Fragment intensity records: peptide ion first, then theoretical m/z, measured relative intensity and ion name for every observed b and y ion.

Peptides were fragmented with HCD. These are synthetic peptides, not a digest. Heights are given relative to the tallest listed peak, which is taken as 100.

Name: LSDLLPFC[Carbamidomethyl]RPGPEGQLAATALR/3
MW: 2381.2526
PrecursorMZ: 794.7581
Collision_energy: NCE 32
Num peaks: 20
175.119 8 y1
201.123 6 b2
316.150 18 b3
429.234 17 b4
460.288 1 y4
531.325 1 y5
542.318 1 b5
600.316 1 b10(2+)
602.362 4 y6
640.852 2 y13(2+)
677.353 2 b12(2+)
715.446 2 y7
718.902 2 y14(2+)
798.917 6 y15(2+)
872.452 7 y16(2+)
900.526 5 y9
920.978 100 y17(2+)
977.520 23 y18(2+)
1135.092 5 y21(2+)
1280.696 5 y13

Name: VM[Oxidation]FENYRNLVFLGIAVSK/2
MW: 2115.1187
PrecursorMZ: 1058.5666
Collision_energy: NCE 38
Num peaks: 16
147.113 34 y1
234.145 100 y2
247.111 28 b2
333.213 24 y3
394.180 6 b3
404.250 34 y4
517.334 6 y5
574.356 11 y6
592.282 34 b9(2+)
641.816 8 b10(2+)
956.429 5 b7
1070.472 9 b8
1183.556 22 b9
1282.625 15 b10
1429.693 5 b11
1599.799 11 b13

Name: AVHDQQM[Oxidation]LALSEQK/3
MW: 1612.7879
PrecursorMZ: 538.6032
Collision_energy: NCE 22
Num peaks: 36
147.113 3 y1
171.113 1 b2
246.127 1 y4(2+)
275.171 7 y2
276.132 1 b5(2+)
302.669 6 y5(2+)
308.172 2 b3
338.187 5 y6(2+)
340.162 14 b6(2+)
394.729 5 y7(2+)
404.214 5 y3
413.679 97 b7(2+)
423.199 3 b4
468.247 12 y8(2+)
470.221 75 b8(2+)
491.246 46 y4
505.740 54 b9(2+)
532.276 32 y9(2+)
551.257 6 b5
562.282 9 b10(2+)
596.306 1 y10(2+)
604.330 100 y5
605.798 3 b11(2+)
653.819 1 y11(2+)
670.319 1 b12(2+)
675.367 89 y6
679.316 20 b6
722.348 4 y12(2+)
734.348 1 b13(2+)
771.883 1 y13(2+)
788.451 35 y7
826.351 28 b7
935.487 7 y8
939.435 8 b8
1010.472 9 b9
1123.556 1 b10

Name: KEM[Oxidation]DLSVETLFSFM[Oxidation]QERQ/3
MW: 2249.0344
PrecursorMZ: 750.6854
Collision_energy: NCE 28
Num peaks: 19
147.076 100 y1
303.178 10 y2
427.695 6 y6(2+)
432.220 8 y3
471.211 7 y7(2+)
474.721 3 b8(2+)
525.245 12 b9(2+)
544.745 12 y8(2+)
560.279 12 y4
698.837 4 b12(2+)
707.314 13 y5
720.323 7 b6
819.392 7 b7
854.383 9 y6
941.415 28 y7
948.434 11 b8
1049.482 11 b9
1088.483 18 y8
1162.566 11 b10

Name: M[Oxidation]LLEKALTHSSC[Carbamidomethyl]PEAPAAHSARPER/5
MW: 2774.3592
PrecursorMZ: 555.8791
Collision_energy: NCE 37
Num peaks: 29
175.119 12 y1
261.127 10 b2
284.819 1 y7(3+)
332.177 1 y9(3+)
358.196 4 y6(2+)
364.528 24 y10(3+)
374.211 9 b3
401.214 5 y3
426.725 9 y7(2+)
462.244 19 y8(2+)
463.573 1 y13(3+)
497.762 34 y9(2+)
503.253 3 b4
527.292 2 b9(2+)
546.289 100 y10(2+)
570.808 3 b10(2+)
581.807 23 y11(2+)
614.324 4 b11(2+)
628.353 1 y5
646.329 4 y12(2+)
694.339 14 b12(2+)
694.855 14 y13(2+)
702.385 2 b6
715.385 2 y6
792.391 1 b22(3+)
807.387 4 b14(2+)
815.470 1 b7
818.386 1 y15(2+)
916.517 2 b8

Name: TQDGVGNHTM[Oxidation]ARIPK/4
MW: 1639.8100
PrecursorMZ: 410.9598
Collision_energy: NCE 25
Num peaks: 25
147.113 7 y1
230.114 21 b2
244.166 7 y2
323.848 4 y8(3+)
345.140 3 b3
357.250 1 y3
361.862 1 y9(3+)
366.215 1 y6(2+)
380.870 13 y10(3+)
402.162 2 b4
413.892 15 y11(3+)
416.739 8 y7(2+)
432.900 23 y12(3+)
466.558 2 b13(3+)
471.242 40 y13(3+)
485.269 12 y8(2+)
513.928 4 y14(3+)
542.290 8 y9(2+)
570.801 100 y10(2+)
584.388 2 y5
620.335 14 y11(2+)
648.846 12 y12(2+)
706.359 3 y13(2+)
731.423 1 y6
832.471 3 y7

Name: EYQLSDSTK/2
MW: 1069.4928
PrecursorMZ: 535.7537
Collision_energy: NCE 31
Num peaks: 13
147.113 9 y1
248.160 12 y2
269.129 1 y5(2+)
293.113 4 b2
335.193 28 y3
389.701 2 y7(2+)
421.172 5 b3
450.219 20 y4
471.232 5 y8(2+)
537.251 100 y5
650.336 89 y6
778.394 31 y7
941.457 4 y8

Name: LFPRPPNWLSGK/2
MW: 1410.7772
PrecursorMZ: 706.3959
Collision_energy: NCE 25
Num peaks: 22
147.113 6 y1
204.134 17 y2
261.160 15 b2
291.166 31 y3
404.250 7 y4
504.774 3 b8(2+)
514.314 15 b4
561.316 4 b9(2+)
576.320 100 y10(2+)
590.330 3 y5
604.832 2 b10(2+)
611.366 1 b5
649.854 13 y11(2+)
801.425 1 y7
822.462 6 b7
898.478 15 y8
1008.541 9 b8
1054.579 1 y9
1121.625 22 b9
1151.632 35 y10
1208.657 11 b10
1265.679 6 b11

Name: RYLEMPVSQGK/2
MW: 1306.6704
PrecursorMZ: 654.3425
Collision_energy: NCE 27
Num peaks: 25
147.113 23 y1
204.134 86 y2
320.172 4 b2
332.193 25 y3
347.173 3 b5(2+)
395.699 20 b6(2+)
419.225 75 y4
433.256 5 b3
445.234 8 b7(2+)
488.750 6 b8(2+)
518.293 3 y5
552.779 1 b9(2+)
562.298 40 b4
581.290 10 b10(2+)
615.346 55 y6
693.339 100 b5
746.387 20 y7
790.392 3 b6
875.429 4 y8
889.460 77 b7
976.492 35 b8
988.513 2 y9
1104.551 48 b9
1151.577 6 y10
1161.572 24 b10

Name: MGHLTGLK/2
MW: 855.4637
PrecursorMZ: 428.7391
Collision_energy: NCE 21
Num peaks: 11
147.113 24 y1
189.069 6 b2
326.128 15 b3
334.708 100 y6(2+)
363.219 51 y7(2+)
418.266 15 y4
439.212 9 b4
531.350 23 y5
597.281 9 b6
710.365 23 b7
725.430 33 y7

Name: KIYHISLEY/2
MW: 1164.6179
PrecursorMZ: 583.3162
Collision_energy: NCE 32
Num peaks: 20
182.081 100 y1
242.186 5 b2
271.658 4 b4(2+)
311.124 16 y2
328.200 8 b5(2+)
371.716 52 b6(2+)
405.250 17 b3
424.208 5 y3
428.258 21 b7(2+)
492.779 29 b8(2+)
511.240 2 y4
542.309 47 b4
624.324 3 y5
655.393 38 b5
742.425 45 b6
761.383 9 y6
855.509 37 b7
924.446 7 y7
984.551 44 b8
1037.530 3 y8

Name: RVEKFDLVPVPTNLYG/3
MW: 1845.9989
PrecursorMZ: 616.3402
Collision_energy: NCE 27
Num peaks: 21
239.103 44 y2
352.187 2 y3
385.219 2 b3
388.208 2 b6(2+)
444.751 1 b7(2+)
494.285 10 b8(2+)
513.314 1 b4
542.811 10 b9(2+)
592.345 65 b10(2+)
640.872 3 b11(2+)
660.383 1 b5
664.330 5 y6
691.396 11 b12(2+)
748.417 100 b13(2+)
775.410 2 b6
804.959 54 b14(2+)
860.451 2 y8
888.494 1 b7
987.562 16 b8
1084.615 1 b9
1183.683 14 b10

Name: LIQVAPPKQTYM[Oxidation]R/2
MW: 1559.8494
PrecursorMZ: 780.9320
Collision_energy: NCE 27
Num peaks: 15
175.119 2 y1
227.175 6 b2
355.234 38 b3
454.302 22 b4
518.766 31 y8(2+)
525.340 17 b5
554.284 8 y9(2+)
603.819 5 y10(2+)
667.848 32 y11(2+)
724.390 5 y12(2+)
939.472 7 y7
1036.524 100 y8
1107.562 28 y9
1206.630 12 y10
1334.688 3 y11